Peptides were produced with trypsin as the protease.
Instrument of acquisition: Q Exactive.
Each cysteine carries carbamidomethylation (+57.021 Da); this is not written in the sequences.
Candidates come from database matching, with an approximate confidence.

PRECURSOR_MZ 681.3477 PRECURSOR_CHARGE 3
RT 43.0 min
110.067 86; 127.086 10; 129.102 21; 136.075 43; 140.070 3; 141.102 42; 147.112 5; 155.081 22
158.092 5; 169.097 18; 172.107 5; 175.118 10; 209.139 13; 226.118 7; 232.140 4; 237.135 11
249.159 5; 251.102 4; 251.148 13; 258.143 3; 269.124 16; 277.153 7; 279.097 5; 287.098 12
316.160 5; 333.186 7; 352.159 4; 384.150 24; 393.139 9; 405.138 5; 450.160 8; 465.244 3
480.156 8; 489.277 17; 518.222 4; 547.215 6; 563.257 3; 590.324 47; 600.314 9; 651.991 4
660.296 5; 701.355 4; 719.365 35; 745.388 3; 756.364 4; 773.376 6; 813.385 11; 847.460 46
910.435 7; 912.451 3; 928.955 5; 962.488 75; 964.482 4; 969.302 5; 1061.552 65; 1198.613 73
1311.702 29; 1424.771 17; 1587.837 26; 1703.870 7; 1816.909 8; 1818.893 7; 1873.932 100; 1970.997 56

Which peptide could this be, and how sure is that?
{"APGNDYLLHVDKETGVTGR": 0.99}

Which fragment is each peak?
1873.93 = y17, 962.49 = y9, 1198.61 = y11, 1061.55 = y10, 1971.00 = y18, 590.32 = y6, 847.46 = y8, 136.08 = imm. Y, 141.10 = a2, 719.37 = y7, 1311.70 = y12, 1587.84 = y14, 384.15 = PGND internal, 155.08 = PG internal, 169.10 = b2, 1424.77 = y13, 489.28 = y5, 269.12 = PGN internal, 209.14 = HV-CO internal, 251.15 = LH internal, 287.10 = GND internal, 237.14 = HV internal, 127.09 = PG-CO internal, 175.12 = y1, 393.14 = NDY internal, 1816.91 = y16, 450.16 = GNDY internal, 333.19 = y3, 226.12 = b3, 277.15 = YL internal, 547.22 = PGNDY internal, 249.16 = YL-CO internal, 660.30 = PGNDYL internal, 316.16 = y3-NH3, 928.96 = y17-NH3++, 279.10 = DY internal, 158.09 = y1-NH3, 251.10 = DY-CO internal, 701.36 = y7-H2O, 232.14 = y2, 352.16 = HVD internal, 465.24 = LHVD internal, 258.14 = KE internal

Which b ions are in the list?
b2 and b3.

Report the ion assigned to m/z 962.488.
m/z 962.488 = y9; the last 9 residues (DKETGVTGR), charge 1+.